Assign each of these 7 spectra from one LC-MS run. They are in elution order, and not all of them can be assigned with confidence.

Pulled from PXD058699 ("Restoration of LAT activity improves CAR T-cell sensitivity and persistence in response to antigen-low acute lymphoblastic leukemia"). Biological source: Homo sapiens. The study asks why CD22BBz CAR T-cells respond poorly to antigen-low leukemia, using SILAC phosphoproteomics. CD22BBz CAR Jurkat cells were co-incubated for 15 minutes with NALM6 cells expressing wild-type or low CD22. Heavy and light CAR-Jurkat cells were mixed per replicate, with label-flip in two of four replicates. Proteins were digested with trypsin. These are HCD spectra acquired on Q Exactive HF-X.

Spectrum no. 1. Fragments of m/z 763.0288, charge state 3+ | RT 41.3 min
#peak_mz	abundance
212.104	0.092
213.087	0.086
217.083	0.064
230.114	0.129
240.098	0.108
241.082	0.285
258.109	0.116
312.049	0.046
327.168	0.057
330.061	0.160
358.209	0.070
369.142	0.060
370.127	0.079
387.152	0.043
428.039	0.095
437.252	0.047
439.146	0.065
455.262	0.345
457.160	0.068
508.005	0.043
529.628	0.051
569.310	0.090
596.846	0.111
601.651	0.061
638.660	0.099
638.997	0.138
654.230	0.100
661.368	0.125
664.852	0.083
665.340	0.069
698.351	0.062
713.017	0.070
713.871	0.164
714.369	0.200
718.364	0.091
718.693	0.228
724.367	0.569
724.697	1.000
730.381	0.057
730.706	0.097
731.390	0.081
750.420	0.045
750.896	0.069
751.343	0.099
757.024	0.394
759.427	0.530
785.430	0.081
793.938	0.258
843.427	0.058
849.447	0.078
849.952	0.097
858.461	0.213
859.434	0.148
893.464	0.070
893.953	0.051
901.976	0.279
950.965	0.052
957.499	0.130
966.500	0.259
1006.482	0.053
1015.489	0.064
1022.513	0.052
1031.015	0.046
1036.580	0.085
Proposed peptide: QEESES[+79.9663]PVERPLKENPPNK
Assignment confidence: very strong, 99%
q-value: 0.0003; Protein: SRSF protein kinase 1 (SRPK1, Q96SB4)
Fragment ions: 212.104 [int(NP)], 217.083 [int(ES)], 230.114 [a(2)], 240.098 [b(2)-H2O], 241.082 [b(2)-NH3], 258.109 [b(2)], 358.209 [y(3)], 369.142 [b(3)-H2O], 370.127 [b(3)-NH3], 387.152 [b(3)], 437.252 [y(4)-H2O], 455.262 [y(4)], 457.160 [b(4)-NH3], 569.310 [y(5)], 596.846 [y(10)(2+)], 661.368 [y(11)(2+)], 698.351 [y(6)], 750.420 [y(13)-H2O(2+)], 757.024 [precursor-H2O(3+)], 759.427 [y(13)(2+)], 793.938 [y(14)-H3PO4(2+)], 858.461 [y(15)-H3PO4(2+)], 901.976 [y(16)-H3PO4(2+)], 950.965 [y(16)(2+)], 966.500 [y(17)-H3PO4(2+)], 1006.482 [y(17)-H2O(2+)], 1015.489 [y(17)(2+)], 1031.015 [y(18)-H3PO4(2+)], 1036.580 [y(9)]

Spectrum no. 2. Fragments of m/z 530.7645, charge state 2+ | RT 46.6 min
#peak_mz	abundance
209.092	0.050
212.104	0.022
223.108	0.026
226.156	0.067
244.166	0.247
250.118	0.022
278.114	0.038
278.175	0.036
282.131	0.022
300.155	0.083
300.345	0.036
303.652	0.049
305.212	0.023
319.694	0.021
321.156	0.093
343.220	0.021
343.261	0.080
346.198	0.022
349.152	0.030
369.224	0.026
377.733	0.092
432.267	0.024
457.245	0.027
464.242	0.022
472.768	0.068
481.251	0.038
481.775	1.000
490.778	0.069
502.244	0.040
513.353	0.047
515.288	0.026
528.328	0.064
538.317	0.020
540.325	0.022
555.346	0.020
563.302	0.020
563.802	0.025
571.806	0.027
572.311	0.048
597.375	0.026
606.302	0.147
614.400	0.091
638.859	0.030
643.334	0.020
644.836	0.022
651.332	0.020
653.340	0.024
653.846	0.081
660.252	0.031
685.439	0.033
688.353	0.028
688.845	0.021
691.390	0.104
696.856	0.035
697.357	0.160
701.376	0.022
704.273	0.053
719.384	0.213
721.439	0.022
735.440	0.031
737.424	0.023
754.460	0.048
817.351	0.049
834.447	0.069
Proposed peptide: [-17.0265]-QPS[+79.9663]ATRLPK
Assignment confidence: very strong, 99%
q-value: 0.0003
Fragment ions: 209.092 [b(2)], 226.156 [y(2)-H2O], 244.166 [y(2)], 278.114 [b(3)-H3PO4], 303.652 [b(6)-H3PO4(2+)], 343.220 [y(6)(2+)], 349.152 [b(4)-H3PO4], 377.733 [y(7)-H3PO4(2+)], 481.775 [precursor-H3PO4(2+)], 513.353 [y(4)], 597.375 [y(5)-NH3], 606.302 [b(6)-H3PO4], 614.400 [y(5)], 685.439 [y(6)], 704.273 [b(6)], 719.384 [b(7)-H3PO4], 754.460 [y(7)-H3PO4], 817.351 [b(7)]

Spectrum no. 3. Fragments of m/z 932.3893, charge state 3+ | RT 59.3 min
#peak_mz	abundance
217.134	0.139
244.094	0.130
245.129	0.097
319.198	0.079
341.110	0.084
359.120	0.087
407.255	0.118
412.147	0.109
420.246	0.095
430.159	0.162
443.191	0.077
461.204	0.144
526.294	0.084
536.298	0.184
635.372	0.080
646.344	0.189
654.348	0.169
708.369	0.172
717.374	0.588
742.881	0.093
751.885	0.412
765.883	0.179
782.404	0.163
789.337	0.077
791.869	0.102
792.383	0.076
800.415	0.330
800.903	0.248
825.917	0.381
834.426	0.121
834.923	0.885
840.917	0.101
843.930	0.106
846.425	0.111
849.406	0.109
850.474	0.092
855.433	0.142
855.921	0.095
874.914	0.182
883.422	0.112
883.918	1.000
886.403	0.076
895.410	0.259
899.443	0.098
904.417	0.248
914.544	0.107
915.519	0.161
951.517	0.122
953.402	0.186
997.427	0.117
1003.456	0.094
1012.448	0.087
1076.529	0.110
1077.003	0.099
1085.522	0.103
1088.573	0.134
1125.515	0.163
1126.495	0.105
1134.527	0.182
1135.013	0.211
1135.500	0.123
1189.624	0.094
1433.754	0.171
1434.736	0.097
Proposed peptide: GEGDAPFSEPGTTS[+79.9663]TQRPSS[+79.9663]PETATK
Assignment confidence: very weak, 30%
Alternative assignments: GEGDAPFSEPGTT[+79.9663]STQRPSS[+79.9663]PETATK - very weak, 15%; GEGDAPFSEPGTTST[+79.9663]QRPSS[+79.9663]PETATK - very weak, 15%; GEGDAPFSEPGT[+79.9663]TSTQRPSS[+79.9663]PETATK - very weak, 10%
The peaks do not settle the modification site.
Fragment ions, taking the likeliest candidate: 244.094 [b(3)], 319.198 [y(3)], 341.110 [b(4)-H2O], 359.120 [b(4)], 412.147 [b(5)-H2O], 420.246 [y(4)], 430.159 [b(5)], 646.344 [y(6)], 899.443 [y(9)-H3PO4], 904.417 [y(17)-H3PO4(2+)], 953.402 [y(17)(2+)], 997.427 [y(9)], 1012.448 [y(19)-H3PO4(2+)]

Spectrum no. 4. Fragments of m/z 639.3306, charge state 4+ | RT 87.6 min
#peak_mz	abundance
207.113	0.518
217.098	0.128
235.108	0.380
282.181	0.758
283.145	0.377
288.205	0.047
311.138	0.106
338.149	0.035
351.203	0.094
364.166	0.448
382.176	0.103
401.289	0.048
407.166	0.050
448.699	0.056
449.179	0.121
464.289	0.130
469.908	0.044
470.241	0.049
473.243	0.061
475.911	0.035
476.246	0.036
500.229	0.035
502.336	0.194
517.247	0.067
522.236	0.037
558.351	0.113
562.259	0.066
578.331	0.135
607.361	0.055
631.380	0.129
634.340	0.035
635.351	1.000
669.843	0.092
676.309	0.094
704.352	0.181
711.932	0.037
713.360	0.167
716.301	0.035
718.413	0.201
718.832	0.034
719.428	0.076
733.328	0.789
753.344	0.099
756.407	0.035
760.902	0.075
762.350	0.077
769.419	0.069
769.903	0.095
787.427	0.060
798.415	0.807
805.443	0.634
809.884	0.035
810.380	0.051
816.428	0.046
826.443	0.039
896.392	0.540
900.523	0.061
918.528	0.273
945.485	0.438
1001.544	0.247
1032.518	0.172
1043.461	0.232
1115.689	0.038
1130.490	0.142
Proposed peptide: APEKPLHEVPS[+79.9663]GNSLLSSETILR
Assignment confidence: strong, 85%
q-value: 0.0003; Protein: SH3 domain-containing kinase-binding protein 1 (SH3KBP1, Q96B97)
Fragment ions: 288.205 [y(2)], 401.289 [y(3)], 502.336 [y(4)], 631.380 [y(5)], 669.843 [b(13)-H3PO4(2+)], 713.360 [b(14)-H3PO4(2+)], 718.413 [y(6)], 718.832 [b(13)(2+)], 753.344 [b(14)-H2O(2+)], 756.407 [b(7)-NH3], 762.350 [b(14)(2+)], 769.903 [b(15)-H3PO4(2+)], 787.427 [y(7)-H2O], 805.443 [y(7)], 809.884 [b(15)-H2O(2+)], 810.380 [b(15)-NH3(2+)], 826.443 [b(16)-H3PO4(2+)], 900.523 [y(8)-H2O], 918.528 [y(8)], 1001.544 [b(9)]

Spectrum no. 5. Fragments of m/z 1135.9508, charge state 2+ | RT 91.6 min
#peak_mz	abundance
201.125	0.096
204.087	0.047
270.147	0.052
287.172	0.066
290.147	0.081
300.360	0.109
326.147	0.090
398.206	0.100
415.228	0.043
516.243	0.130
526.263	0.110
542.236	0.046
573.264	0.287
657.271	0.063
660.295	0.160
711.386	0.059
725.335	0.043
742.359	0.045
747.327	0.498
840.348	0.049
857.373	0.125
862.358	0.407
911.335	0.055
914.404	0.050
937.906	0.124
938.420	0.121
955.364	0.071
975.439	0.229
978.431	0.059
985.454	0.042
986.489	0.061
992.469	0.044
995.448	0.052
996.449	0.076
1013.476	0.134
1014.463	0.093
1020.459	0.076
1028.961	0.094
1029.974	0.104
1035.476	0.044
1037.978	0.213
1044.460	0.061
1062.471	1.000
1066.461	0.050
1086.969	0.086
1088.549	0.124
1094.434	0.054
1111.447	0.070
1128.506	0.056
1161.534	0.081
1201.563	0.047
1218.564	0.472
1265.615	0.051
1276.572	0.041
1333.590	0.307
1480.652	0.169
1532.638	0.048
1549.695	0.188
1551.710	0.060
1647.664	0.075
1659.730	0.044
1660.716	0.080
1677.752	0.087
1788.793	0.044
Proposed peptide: TVS[+79.9663]QQS[+79.9663]FDGVSLDSSGPEDR
Assignment confidence: strong, 90%
Alternative assignments: T[+79.9663]VSQQS[+79.9663]FDGVSLDSSGPEDR - very weak, 10%
The peaks do not settle the modification site.
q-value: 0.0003; Protein: Bridge-like lipid transfer protein family member 3A (BLTP3A, Q6BDS2)
Fragment ions, taking the likeliest candidate: 201.125 [b(2)], 270.147 [b(3)-H3PO4], 290.147 [y(2)], 398.206 [b(4)-H3PO4], 516.243 [y(4)], 526.263 [b(5)-H3PO4], 573.264 [y(5)], 660.295 [y(6)], 747.327 [y(7)], 862.358 [y(8)], 955.364 [b(8)-H3PO4], 975.439 [y(9)], 1044.460 [y(10)-H2O], 1062.471 [y(10)], 1086.969 [precursor-H3PO4(2+)], 1111.447 [b(10)-H3PO4], 1161.534 [y(11)], 1218.564 [y(12)], 1333.590 [y(13)], 1480.652 [y(14)], 1549.695 [y(15)-H3PO4], 1647.664 [y(15)], 1677.752 [y(16)-H3PO4]

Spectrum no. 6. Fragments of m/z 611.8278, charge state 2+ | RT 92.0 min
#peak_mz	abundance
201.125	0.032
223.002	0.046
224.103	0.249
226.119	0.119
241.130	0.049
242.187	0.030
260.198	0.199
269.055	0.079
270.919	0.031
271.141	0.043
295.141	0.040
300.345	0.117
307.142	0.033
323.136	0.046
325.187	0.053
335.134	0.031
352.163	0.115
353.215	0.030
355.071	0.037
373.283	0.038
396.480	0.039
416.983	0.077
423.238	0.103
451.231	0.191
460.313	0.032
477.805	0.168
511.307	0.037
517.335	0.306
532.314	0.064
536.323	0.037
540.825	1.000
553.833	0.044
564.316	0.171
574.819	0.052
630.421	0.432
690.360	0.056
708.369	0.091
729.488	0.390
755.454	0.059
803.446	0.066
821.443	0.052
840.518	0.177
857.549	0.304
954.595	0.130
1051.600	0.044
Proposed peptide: TS[+79.9663]PQVLGSILK
Assignment confidence: moderate, 70%
Alternative assignments: T[+79.9663]SPQVLGSILK - very weak, 30%
The peaks do not settle the modification site.
Protein: FMR1-interacting protein NUFIP2 (NUFIP2, Q7Z417)
Fragment ions, taking the likeliest candidate: 201.125 [int(SI)], 226.119 [int(PQ)], 242.187 [y(2)-H2O], 260.198 [y(2)], 269.055 [b(2)], 325.187 [int(PQV)], 373.283 [y(3)], 460.313 [y(4)], 477.805 [y(9)(2+)], 517.335 [y(5)], 630.421 [y(6)], 729.488 [y(7)], 840.518 [y(8)-NH3], 857.549 [y(8)], 954.595 [y(9)]

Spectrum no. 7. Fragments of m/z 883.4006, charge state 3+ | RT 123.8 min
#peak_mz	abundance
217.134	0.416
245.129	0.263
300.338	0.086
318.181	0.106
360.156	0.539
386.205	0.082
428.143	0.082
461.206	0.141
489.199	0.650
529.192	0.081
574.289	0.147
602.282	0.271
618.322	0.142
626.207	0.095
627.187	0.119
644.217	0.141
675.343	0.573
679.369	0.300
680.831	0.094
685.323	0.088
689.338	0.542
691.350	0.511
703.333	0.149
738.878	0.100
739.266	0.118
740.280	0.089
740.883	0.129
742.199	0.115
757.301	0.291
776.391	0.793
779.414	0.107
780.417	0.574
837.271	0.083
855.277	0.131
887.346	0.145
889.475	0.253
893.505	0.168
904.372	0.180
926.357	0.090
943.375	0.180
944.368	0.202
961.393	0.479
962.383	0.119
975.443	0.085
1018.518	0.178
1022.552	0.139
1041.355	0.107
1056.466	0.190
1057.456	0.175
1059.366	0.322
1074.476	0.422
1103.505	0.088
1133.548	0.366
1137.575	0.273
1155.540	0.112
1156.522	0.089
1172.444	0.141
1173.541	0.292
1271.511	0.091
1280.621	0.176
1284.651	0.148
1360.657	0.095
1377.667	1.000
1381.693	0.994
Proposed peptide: S[+79.9663]ESNEDLFGLVPFDEITGSQQQK
Assignment confidence: strong, 85%
Alternative assignments: SES[+79.9663]NEDLFGLVPFDEITGSQQQK - very weak, 15%
The peaks do not settle the modification site.
Protein: BMP-2-inducible protein kinase (BMP2K, Q9NSY1)
Fragment ions, taking the likeliest candidate: 217.134 [int(PF-CO)], 245.129 [int(PF)], 318.181 [int(LFG)], 360.156 [int(PFD)], 386.205 [y(3)-NH3], 489.199 [int(PFDE)], 529.192 [b(5)-H3PO4], 602.282 [int(PFDEI)], 618.322 [y(5)], 644.217 [b(6)-H3PO4], 675.343 [y(6)], 680.831 [y(12)-NH3(2+)], 689.338 [y(12)(2+)], 703.333 [int(PFDEIT)], 738.878 [y(13)(2+)], 742.199 [b(6)], 757.301 [b(7)-H3PO4], 776.391 [y(7)], 837.271 [b(7)-H2O], 855.277 [b(7)], 889.475 [y(8)], 904.372 [b(8)-H3PO4], 961.393 [b(9)-H3PO4], 1018.518 [y(9)], 1041.355 [b(9)-H2O], 1059.366 [b(9)], 1074.476 [b(10)-H3PO4], 1133.548 [y(10)], 1172.444 [b(10)], 1173.541 [b(11)-H3PO4], 1271.511 [b(11)], 1280.621 [y(11)], 1360.657 [y(12)-NH3], 1377.667 [y(12)]